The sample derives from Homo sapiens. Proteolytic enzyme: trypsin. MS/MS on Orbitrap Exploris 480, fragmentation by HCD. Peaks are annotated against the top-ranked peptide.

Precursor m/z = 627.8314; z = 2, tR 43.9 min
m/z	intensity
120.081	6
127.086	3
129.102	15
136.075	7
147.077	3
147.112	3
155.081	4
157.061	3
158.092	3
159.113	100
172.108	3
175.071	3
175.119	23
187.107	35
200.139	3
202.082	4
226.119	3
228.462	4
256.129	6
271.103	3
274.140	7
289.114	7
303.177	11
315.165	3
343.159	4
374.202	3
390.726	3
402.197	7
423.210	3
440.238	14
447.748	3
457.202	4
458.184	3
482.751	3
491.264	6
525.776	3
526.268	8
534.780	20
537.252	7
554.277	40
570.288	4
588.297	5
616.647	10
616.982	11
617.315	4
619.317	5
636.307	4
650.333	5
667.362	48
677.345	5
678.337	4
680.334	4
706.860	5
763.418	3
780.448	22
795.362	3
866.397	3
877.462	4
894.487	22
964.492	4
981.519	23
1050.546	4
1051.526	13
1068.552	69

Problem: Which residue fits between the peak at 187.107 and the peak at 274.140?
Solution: Spacing 87.033 -> serine (S), residue mass 87.032.

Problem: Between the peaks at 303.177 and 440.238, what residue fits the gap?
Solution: Difference 137.061, in line with histidine (H) (residue mass 137.059).

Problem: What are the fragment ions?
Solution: y1 175.12 | y2 303.18 | y3 440.24 | y4 554.28 | y5 667.36 | y6 780.45 | y6^2 390.73 | y7 894.49 | y7^2 447.75 | y8 981.52 | y8^2 491.26 | y9 1068.55 | y9^2 534.78 | b2 187.11 | b3 274.14 | b6 588.30 | y1-NH3 158.09 | y3-NH3 423.21 | y4-NH3 537.25 | y5-NH3 650.33 | y6-NH3 763.42 | y7-NH3 877.46 | y8-NH3 964.49 | y8-NH3^2 482.75 | y9-H2O 1050.55 | y9-NH3 1051.53 | y9-H2O^2 525.78 | y9-NH3^2 526.27 | b3-H2O 256.13 | b4-H2O 343.16 | b5-H2O 457.20 | b5-NH3 458.18 | b6-H2O 570.29 | a2 159.11 | precursor-NH3^2 619.32 | int(SS-CO) 147.08 | int(SS-H2O) 157.06 | int(SS) 175.07 | int(SN) 202.08 | int(SSN-H2O) 271.10 | int(SSN) 289.11 | int(SNL) 315.17 | int(SSNL) 402.20

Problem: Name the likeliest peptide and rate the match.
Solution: SVSSNLINHQR, 0.99